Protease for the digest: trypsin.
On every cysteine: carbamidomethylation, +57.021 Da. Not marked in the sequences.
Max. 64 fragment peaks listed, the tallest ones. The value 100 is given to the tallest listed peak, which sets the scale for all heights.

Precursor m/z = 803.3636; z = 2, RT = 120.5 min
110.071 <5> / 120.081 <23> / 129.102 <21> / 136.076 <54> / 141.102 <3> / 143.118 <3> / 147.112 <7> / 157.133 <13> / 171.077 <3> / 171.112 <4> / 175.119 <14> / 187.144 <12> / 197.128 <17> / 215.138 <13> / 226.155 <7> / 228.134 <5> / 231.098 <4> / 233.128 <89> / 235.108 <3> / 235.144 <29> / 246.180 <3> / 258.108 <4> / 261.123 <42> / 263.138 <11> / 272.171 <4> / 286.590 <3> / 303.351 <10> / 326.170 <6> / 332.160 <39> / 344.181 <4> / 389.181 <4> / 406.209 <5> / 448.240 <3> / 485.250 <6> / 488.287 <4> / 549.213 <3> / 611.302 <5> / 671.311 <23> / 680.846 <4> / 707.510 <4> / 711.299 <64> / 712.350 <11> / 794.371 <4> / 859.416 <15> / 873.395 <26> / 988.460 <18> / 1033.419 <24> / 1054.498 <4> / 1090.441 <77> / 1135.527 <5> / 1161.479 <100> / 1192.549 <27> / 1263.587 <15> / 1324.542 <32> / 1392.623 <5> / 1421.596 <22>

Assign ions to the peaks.
imm. F 120.08
imm. Y 136.08
a2 157.13
y1 175.12
internal-PY-28 233.13
internal-YA 235.11
internal-PY 261.12
internal-APY 332.16
internal-PYAG 389.18
y3 485.25
internal-PYAGC 549.21
y5 671.31
y12^2 711.30
y7 873.40
y8 1033.42
y9 1090.44
y10 1161.48
y11 1324.54
y12 1421.60

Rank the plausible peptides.
LAPYAGCAMGEYFR
Match probability: 85%
Also possible: IAPYAGCAMGEYFR, 15%
Leucine and isoleucine cannot be told apart here.

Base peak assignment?
m/z 1161.479 represents y10, namely the last 10 residues (AGCAMGEYFR), charge 1+.

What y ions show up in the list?
y1, y3, y5, y7, y8, y9, y10, y11 and y12.